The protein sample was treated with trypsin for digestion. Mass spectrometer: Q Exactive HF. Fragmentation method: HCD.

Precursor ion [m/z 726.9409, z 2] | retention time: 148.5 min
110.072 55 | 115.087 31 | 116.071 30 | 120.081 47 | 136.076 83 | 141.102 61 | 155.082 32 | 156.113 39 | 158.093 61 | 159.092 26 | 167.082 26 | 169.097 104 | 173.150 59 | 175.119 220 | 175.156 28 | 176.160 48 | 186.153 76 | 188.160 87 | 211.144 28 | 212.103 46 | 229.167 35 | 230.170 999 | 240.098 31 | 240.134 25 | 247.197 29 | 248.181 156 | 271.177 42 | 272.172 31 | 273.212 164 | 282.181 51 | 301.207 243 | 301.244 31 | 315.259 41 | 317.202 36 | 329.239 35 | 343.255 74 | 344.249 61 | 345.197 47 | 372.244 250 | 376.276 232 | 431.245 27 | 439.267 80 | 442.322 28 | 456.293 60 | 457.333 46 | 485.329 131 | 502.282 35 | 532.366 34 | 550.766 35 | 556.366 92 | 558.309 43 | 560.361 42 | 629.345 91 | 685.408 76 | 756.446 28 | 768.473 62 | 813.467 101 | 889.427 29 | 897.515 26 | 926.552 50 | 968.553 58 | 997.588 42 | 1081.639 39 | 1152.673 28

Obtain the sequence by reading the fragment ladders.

The neutral mass of the precursor (m/z 726.9409, 2+) is 1451.867 Da.

y ladder from the C-terminus, baseline water + proton = 19.018:
y1 175.119: +156.101 = R
y 456.293: +281.174 = a gap of unknown composition
y 768.473: +312.180 = a gap of unknown composition
y 897.515: +129.042 = E
y 968.553: +71.038 = A
y 1081.639: +113.086 = L/I
y 1152.673: +71.034 = A
The whole peptide (MH+) lies 300.20 above the last y ion, matching A with the terminal +229.16

b ladder from the N-terminus, baseline proton = 1.007:
b1 301.207: +300.200 = A with the terminal +229.16
b2 372.244: +71.037 = A
b3 485.329: +113.085 = L/I
b4 556.366: +71.037 = A
b5 685.408: +129.042 = E
b6 756.446: +71.038 = A
b7 813.467: +57.021 = G
b8 926.552: +113.085 = L/I
b9 997.588: +71.036 = A

That gives (tmt)-AALAEAGLA<281.174>R; these steps do not settle the rest. L is written for L/I.

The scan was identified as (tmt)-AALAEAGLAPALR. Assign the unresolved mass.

PAL weighs 281.174, for the gap of 281.174.
Its calculated mass is 1451.866 Da, and the precursor gives 1451.867.

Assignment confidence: very high, 99%
Peak annotations: 158.093 = y(1)-NH3, 175.119 = y(1), 230.170 = tag ion, 240.134 = APA internal, 271.177 = y(2)-NH3, 273.212 = a(1), 282.181 = LAP internal, 301.207 = b(1), 344.249 = a(2), 372.244 = b(2), 439.267 = y(4)-NH3, 456.293 = y(4), 457.333 = a(3), 485.329 = b(3), 556.366 = b(4), 685.408 = b(5), 756.446 = b(6), 768.473 = y(8), 813.467 = b(7), 897.515 = y(9), 926.552 = b(8), 968.553 = y(10), 997.588 = b(9), 1081.639 = y(11), 1152.673 = y(12)